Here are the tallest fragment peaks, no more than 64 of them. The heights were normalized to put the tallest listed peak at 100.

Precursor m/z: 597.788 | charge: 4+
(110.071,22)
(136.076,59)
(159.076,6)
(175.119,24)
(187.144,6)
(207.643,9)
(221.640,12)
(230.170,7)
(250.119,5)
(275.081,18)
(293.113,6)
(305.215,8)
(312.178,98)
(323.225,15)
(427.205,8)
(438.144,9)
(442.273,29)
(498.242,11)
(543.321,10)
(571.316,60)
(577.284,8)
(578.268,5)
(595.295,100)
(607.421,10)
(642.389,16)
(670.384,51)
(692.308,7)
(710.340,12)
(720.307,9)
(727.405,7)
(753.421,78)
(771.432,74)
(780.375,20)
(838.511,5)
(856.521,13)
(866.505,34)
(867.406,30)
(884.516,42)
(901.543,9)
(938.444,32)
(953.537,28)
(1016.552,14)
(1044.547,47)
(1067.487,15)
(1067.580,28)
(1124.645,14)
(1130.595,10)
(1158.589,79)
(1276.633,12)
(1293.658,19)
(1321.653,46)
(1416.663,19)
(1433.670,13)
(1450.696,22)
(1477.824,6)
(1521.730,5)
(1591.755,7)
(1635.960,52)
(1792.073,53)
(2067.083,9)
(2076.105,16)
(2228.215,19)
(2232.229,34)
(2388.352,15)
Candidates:
1. (+304.21)-HEVTIC(+57.02)NYEASANPADHR: high
Molecular formula: C94[13C]7H155N29[15N]2O34S
Ion assignments:
(110.071,22) "imm(H)"
(136.076,59) "imm(Y)"
(159.076,6) "int(AS)"
(175.119,24) "y1"
(187.144,6) "?"
(207.643,9) "?"
(221.640,12) "b1++"
(230.170,7) "?"
(250.119,5) "?"
(275.081,18) "int(C(+57.02)N)"
(293.113,6) "int(YE)"
(305.215,8) "intact tag"
(312.178,98) "y2"
(323.225,15) "?"
(427.205,8) "y3"
(438.144,9) "int(C(+57.02)NY)"
(442.273,29) "b1"
(498.242,11) "y4"
(543.321,10) "a2"
(571.316,60) "b2"
(577.284,8) "y5-H2O"
(578.268,5) "y5-NH3"
(595.295,100) "y5"
(607.421,10) "?"
(642.389,16) "a3"
(670.384,51) "b3"
(692.308,7) "y6-NH3"
(710.340,12) "?"
(720.307,9) "?"
(727.405,7) "?"
(753.421,78) "b4-H2O"
(771.432,74) "b4"
(780.375,20) "y7"
(838.511,5) "?"
(856.521,13) "a5"
(866.505,34) "b5-H2O"
(867.406,30) "y8"
(884.516,42) "b5"
(901.543,9) "?"
(938.444,32) "y9"
(953.537,28) "?"
(1016.552,14) "a6"
(1044.547,47) "b6"
(1067.487,15) "y10"
(1067.580,28) "?"
(1124.645,14) "?"
(1130.595,10) "a7"
(1158.589,79) "b7"
(1276.633,12) "?"
(1293.658,19) "a8"
(1321.653,46) "b8"
(1416.663,19) "?"
(1433.670,13) "b9-NH3"
(1450.696,22) "b9"
(1477.824,6) "?"
(1521.730,5) "b10"
(1591.755,7) "?"
(1635.960,52) "?"
(1792.073,53) "?"
(2067.083,9) "?"
(2076.105,16) "?"
(2228.215,19) "?"
(2232.229,34) "?"
(2388.352,15) "?"

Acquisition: The specimen is from Rattus norvegicus. The sample: material: hippocampus; time: young adult (8 weeks old at start); tmt mix: ethanol gavage and water gavage rats; fraction: 13. Digestion of the proteins employed trypsin. Mass spectrometer used: Q Exactive HF.